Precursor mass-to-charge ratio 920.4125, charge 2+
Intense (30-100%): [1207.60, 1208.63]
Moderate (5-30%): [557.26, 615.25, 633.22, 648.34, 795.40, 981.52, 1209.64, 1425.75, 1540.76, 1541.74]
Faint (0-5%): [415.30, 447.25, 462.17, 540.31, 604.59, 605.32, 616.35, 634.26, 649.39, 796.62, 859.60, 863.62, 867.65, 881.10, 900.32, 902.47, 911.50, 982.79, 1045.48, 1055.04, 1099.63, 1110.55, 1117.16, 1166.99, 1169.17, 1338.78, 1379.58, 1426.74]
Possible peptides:
1. LWDSMPEWFWESAR (0.99)
PTMs: none; Formula: C87H114N20O23S; Precursor mass error: +1.0 ppm; Species: Butyrivibrio fibrisolvens; Neutral mass: 1838.810 Da
Fragment annotation:
462.17 → y4
648.34 → y5
795.40 → y6
981.52 → y7
1110.55 → y8
1207.60 → y9
1338.78 → y10
1425.75 → y11
1540.76 → y12
415.30 → b3
633.22 → b5
1045.48 → b8
615.25 → b5-H2O
605.32 → a5
911.50 → precursor-H2O++
616.35 → b5-H2O 13C
634.26 → b5 13C
649.39 → y5 13C
1208.63 → y9 13C
1426.74 → y11 13C
1541.74 → y12 13C

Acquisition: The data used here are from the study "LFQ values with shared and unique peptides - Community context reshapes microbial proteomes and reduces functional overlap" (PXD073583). Recorded for this sample: medium: YCFA medium. The enzyme used for digestion was trypsin. Fragmentation type: CID. The fragment scans are low resolution (about ±0.5 m/z).